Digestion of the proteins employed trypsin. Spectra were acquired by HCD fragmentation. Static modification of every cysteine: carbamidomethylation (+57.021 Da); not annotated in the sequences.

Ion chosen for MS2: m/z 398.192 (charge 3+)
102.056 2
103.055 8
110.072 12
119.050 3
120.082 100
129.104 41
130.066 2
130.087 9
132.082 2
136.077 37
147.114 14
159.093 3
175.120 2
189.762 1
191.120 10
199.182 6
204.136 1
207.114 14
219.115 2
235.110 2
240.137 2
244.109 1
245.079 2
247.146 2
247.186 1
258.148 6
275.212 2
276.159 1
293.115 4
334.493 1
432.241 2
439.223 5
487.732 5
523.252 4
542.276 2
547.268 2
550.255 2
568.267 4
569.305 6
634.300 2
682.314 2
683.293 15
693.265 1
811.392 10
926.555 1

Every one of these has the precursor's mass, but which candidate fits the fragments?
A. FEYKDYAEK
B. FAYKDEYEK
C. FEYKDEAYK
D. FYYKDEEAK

Answer: B (FAYKDEYEK). b and y ion matches: 5 for A, 9 for B, 4 for C and 2 for D.

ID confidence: very strong
Assigned peaks:
120.082	imm. F
129.104	y1-H2O
136.077	imm. Y
683.293	y5
207.114	int. AY-CO
147.114	y1
811.392	y6
191.120	a2
130.087	y1-NH3
258.148	y2-H2O
439.223	y3
487.732	y7++
523.252	y8++
568.267	y4
293.115	int. EY
102.056	imm. E
245.079	int. DE
550.255	y4-H2O
219.115	b2
235.110	int. AY
276.159	y2